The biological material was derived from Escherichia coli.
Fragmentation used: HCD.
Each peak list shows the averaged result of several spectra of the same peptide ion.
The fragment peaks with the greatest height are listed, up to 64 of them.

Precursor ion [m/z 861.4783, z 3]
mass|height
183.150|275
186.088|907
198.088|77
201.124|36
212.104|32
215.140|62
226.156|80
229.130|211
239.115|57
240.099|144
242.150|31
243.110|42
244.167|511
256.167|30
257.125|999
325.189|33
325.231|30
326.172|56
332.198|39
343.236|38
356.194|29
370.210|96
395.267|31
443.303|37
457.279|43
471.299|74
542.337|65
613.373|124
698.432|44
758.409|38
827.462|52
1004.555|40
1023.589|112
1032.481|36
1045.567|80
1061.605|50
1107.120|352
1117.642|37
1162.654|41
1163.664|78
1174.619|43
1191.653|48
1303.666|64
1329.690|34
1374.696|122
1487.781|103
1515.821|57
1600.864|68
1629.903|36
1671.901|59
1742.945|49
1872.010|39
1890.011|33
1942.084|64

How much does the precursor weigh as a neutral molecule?
Neutral mass = 3 × (m/z − 1.00728) = 2581.413 Da.

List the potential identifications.
NAALPILFAALLAEEPVEIQNVPK, carrying a sodium ion in place of a proton (+21.982 Da) at an undetermined site (0.99)

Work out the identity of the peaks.
- y2, 244.17
- y3, 343.24
- y4, 457.28
- y6, 698.43
- y7, 827.46
- y9, 1023.59
- y10, 1174.62
- y11, 1303.67
- y12, 1374.70
- y13, 1487.78
- y14, 1600.86
- y15, 1671.90
- y16, 1742.95
- y17, 1890.01
- y20^2, 1107.12
- y21^2, 1163.66
- b2, 186.09
- b3, 257.13
- b4, 370.21
- y2-18, 226.16
- y3-18, 325.23
- y17-18, 1872.01
- b3-18, 239.12
- b3-17, 240.10
- a3, 229.13
- internal-IQ, 242.15
- internal-QN, 243.11
- internal-AAL, 256.17
- internal-PVE, 326.17
- internal-LFA, 332.20
- internal-IQN, 356.19
- internal-ALPI, 395.27
- internal-PILF, 471.30
- internal-PILFA, 542.34
- internal-PILFAA, 613.37

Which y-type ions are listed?
y2, y3, y4, y6, y7, y9, y10, y11, y12, y13, y14, y15, y16, y17, y20 and y21.

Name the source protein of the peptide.
UDP-N-acetylglucosamine 1-carboxyvinyltransferase (murA, P0A749), residues 23 to 46.

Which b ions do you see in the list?
b2, b3 and b4.